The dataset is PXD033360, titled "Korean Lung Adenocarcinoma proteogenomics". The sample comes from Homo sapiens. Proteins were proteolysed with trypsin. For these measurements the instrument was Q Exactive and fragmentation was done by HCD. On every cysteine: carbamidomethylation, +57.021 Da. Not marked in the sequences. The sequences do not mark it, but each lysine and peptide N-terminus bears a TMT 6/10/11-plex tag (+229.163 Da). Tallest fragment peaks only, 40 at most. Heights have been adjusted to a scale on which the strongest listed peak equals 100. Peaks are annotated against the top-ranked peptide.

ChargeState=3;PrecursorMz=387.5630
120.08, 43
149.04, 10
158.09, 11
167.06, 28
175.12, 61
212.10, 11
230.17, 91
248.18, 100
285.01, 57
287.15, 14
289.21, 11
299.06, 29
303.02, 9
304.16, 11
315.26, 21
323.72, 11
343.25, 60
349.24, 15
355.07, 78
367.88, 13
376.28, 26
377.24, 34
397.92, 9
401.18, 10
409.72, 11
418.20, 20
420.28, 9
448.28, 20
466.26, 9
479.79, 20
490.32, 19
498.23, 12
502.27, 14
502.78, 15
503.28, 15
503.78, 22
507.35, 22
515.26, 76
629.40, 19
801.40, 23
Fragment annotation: 175.12 y(1)+, 304.16 y(2)+, 418.20 y(3)+, 515.26 y(4)+, 409.72 y(6)++, 343.25 b(1)+, 490.32 b(2)+, 323.72 b(3)++, 158.09 y(1)-NH3+, 401.18 y(3)-NH3+, 498.23 y(4)-NH3+, 801.40 y(6)-NH3+, 629.40 b(3)-NH3+, 315.26 a(1)+, 120.08 imm. F, 230.17 tag ion
Top candidate: LFRPNER - very strong
PTMs: only the fixed ones | Formula: C49[13C]4H86N15[15N]O13 | Share of listed intensity explained: 46% | Protein's organism: Homo sapiens | Measured neutral mass: 1159.667 Da | Residues whose order the peaks leave open: none